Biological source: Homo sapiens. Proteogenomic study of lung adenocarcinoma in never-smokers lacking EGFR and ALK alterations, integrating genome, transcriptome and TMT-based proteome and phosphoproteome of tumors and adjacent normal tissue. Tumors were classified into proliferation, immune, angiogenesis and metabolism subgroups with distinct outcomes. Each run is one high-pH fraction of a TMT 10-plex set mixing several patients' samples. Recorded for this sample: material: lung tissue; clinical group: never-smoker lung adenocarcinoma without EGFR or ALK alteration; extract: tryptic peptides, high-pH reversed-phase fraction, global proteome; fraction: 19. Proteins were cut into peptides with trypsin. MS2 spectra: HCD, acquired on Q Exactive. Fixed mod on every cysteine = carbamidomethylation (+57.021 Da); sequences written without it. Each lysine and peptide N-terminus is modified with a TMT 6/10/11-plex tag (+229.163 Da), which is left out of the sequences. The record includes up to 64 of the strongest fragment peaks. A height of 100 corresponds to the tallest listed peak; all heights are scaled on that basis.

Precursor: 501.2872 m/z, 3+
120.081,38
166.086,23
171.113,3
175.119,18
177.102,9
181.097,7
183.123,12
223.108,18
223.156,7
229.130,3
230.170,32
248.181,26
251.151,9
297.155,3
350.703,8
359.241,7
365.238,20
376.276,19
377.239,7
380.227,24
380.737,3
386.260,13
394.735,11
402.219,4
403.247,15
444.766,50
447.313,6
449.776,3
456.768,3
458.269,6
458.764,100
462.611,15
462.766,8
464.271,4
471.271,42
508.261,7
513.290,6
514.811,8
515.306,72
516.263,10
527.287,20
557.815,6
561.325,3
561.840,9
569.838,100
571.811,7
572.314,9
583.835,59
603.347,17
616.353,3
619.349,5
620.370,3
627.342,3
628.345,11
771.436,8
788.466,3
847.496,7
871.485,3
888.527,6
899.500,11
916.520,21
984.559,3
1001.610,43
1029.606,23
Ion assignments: {"immonium F": 120.081, "y1": 166.086, "int IG": 171.113, "y2": 223.108, "int LH-CO": 223.156, "tag ion": 230.170, "int LH": 251.151, "int PAQ": 297.155, "b4-NH3²⁺": 350.703, "b1": 377.239, "b5²⁺": 394.735, "b6²⁺": 458.764, "b2": 464.271, "b7²⁺": 515.306, "b8²⁺": 583.835, "b3-NH3": 603.347, "b3": 620.370, "b5-NH3": 771.436, "b5": 788.466, "a6": 888.527, "b6-NH3": 899.500, "b6": 916.520, "a7": 1001.610, "b7": 1029.606}
Likeliest peptide: FSRPAQLHIGF
Estimated probability: 99%
Modified residues: only the fixed ones | Chemical formula: C68[13C]4H109N18[15N]O16 | Monoisotopic mass: 1500.8404 Da | Bond coverage: 9 of 10 | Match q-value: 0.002 | Source protein: Ubiquitin-like modifier-activating enzyme 1 (UBA1, P22314) | Location: 323-333 | Taxon: Homo sapiens | Specificity: one end was not made by the enzyme